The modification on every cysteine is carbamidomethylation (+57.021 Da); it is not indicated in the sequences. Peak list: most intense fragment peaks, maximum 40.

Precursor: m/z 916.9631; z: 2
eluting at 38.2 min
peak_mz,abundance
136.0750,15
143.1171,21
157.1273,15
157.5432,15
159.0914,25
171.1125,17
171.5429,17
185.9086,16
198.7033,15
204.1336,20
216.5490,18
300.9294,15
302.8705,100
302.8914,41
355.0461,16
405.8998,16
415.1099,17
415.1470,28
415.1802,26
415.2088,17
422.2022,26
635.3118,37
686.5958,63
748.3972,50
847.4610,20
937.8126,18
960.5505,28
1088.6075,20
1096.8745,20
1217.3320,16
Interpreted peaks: 204.1336 (y2 +GK); 422.2022 (y3 +W(diox)); 635.3118 (y5 +NV); 748.3972 (y6 +L); 847.4610 (y7 +V); 960.5505 (y8 +L); 1088.6075 (y9 +Q); 171.1125 (b2 +GL); 143.1171 (a2); 159.0914 (imm. W)
Best candidate: GLSDGEWQLVLNVW(diox)GK
Match probability: 90%
Runners-up: none close
Formula: C83H125N21O26
Theoretical neutral mass: 1831.9105 Da
Precursor error: +0.6 ppm
Intensity explained: 34%
Backbone bonds with an ion: 8 of 15
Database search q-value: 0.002
Observed mass: 1831.912 Da

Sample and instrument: Sample organism: Mus musculus. Conditions of this sample: treatment: anti-MCCA antibody pull-down. The sample was digested using trypsin. Setup: Q Exactive, HCD.